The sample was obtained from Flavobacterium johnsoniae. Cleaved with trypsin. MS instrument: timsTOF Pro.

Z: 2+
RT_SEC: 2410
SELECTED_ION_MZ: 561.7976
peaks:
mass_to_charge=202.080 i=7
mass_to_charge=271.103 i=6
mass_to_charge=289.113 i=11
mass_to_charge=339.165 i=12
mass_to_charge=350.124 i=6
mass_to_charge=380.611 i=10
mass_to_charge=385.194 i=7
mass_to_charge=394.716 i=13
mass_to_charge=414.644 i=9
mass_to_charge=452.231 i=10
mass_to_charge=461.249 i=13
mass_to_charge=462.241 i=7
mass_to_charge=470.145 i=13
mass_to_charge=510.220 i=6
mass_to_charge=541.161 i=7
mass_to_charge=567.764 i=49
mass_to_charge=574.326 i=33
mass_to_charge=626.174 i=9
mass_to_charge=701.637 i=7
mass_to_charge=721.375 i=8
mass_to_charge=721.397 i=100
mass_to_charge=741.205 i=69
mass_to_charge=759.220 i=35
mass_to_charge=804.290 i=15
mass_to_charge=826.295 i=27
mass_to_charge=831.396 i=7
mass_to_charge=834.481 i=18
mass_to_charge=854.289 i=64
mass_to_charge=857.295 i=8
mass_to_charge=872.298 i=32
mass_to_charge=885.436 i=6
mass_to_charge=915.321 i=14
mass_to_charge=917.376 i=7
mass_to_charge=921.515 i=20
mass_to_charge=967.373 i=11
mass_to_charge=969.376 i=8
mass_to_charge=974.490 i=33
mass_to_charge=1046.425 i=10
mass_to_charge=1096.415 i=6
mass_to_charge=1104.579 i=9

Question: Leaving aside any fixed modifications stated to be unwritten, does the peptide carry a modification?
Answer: No, nothing to report.

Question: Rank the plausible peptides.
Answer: SNSIFINTAR (0.99)

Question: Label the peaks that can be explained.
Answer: b2 at 202.080, b3-H2O at 271.103, b3 at 289.113, y4 at 461.249, y5 at 574.326, y6 at 721.397, y7 at 834.481, y8 at 921.515

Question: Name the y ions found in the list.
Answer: y4, y5, y6, y7 and y8.

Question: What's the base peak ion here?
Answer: m/z 721.397 is identified as y6, representing the last 6 residues (FINTAR), charge 1+.

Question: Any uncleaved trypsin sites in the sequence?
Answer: It has none.